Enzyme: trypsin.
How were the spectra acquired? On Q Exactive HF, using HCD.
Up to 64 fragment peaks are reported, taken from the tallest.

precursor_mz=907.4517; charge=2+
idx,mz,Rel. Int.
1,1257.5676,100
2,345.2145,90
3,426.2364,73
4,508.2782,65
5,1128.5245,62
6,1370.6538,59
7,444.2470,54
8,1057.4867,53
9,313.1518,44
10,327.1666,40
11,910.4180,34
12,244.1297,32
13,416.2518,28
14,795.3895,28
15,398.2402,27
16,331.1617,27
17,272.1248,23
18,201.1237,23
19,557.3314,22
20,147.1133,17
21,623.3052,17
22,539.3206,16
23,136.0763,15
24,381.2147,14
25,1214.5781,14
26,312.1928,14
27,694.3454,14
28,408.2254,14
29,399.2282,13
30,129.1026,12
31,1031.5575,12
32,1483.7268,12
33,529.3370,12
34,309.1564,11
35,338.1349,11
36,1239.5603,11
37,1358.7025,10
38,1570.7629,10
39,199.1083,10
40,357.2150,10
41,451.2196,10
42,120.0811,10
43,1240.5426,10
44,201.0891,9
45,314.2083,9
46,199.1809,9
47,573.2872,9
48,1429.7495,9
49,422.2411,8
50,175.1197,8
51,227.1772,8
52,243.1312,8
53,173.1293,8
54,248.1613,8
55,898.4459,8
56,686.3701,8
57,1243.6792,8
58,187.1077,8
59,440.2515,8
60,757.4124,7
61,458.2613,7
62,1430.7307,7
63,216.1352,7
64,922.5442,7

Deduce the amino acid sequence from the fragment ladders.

For precursor m/z 907.4517 and charge 2+: neutral mass 1812.889 Da.

From a start of water plus a proton (19.018), the y ions read from the C-terminal end:
y1 147.1133: +128.0955 = K
y2 248.1613: +101.0480 = T
y3 345.2145: +97.0532 = P
y4 508.2782: +163.0637 = Y
y5 623.3052: +115.0270 = D
y6 694.3454: +71.0402 = A
y7 795.3895: +101.0441 = T
y8 910.4180: +115.0285 = D
y9 1057.4867: +147.0687 = F
y10 1128.5245: +71.0378 = A
y11 1257.5676: +129.0431 = E
y12 1370.6538: +113.0862 = L/I
y13 1483.7268: +113.0730 = L/I
y14 1570.7629: +87.0361 = S
Step from the last y ion to MH+: 243.13 = possibly D + K, or R + S (order not shown)

b fragments, read from the N-terminus, starting with one proton (1.007):
b ion 244.1297: +243.1224 = possibly D + K, or R + S (order not shown)
b ion 331.1617: +87.0320 = S
b ion 444.2470: +113.0853 = L/I
b ion 557.3314: +113.0844 = L/I
b ion 686.3701: +129.0387 = E
b ion 757.4124: +71.0423 = A

Reading, N- to C-terminus: <243.1224>SLLEAFDTADYPTK (unresolved stretches are given as masses). L stands for leucine or isoleucine, which have the same mass.

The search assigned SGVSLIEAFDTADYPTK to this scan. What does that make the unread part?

SGV weighs 243.122, for the gap of 243.1224.
Calculated mass 1812.878 Da; observed 1812.889 Da.

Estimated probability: 0.99
Peak annotations: 120.0811 -> immonium F; 129.1026 -> y1-H2O; 136.0763 -> immonium Y; 147.1133 -> y1; 173.1293 -> int SL-CO; 187.1077 -> int VS; 199.1083 -> int PT; 199.1809 -> int LI-CO; 201.0891 -> int EA; 201.1237 -> int SL; 216.1352 -> a3; 227.1772 -> int LI; 244.1297 -> b3; 248.1613 -> y2; 313.1518 -> b4-H2O; 314.2083 -> int SLI; 331.1617 -> b4; 345.2145 -> y3; 357.2150 -> int GVSL; 416.2518 -> a5; 426.2364 -> b5-H2O; 444.2470 -> b5; 508.2782 -> y4; 529.3370 -> a6; 539.3206 -> b6-H2O; 557.3314 -> b6; 623.3052 -> y5; 686.3701 -> b7; 694.3454 -> y6; 757.4124 -> b8; 795.3895 -> y7; 898.4459 -> p-H2O^2; 910.4180 -> y8; 1057.4867 -> y9; 1128.5245 -> y10; 1239.5603 -> y11-H2O; 1240.5426 -> y11-NH3; 1257.5676 -> y11; 1370.6538 -> y12; 1483.7268 -> y13; 1570.7629 -> y14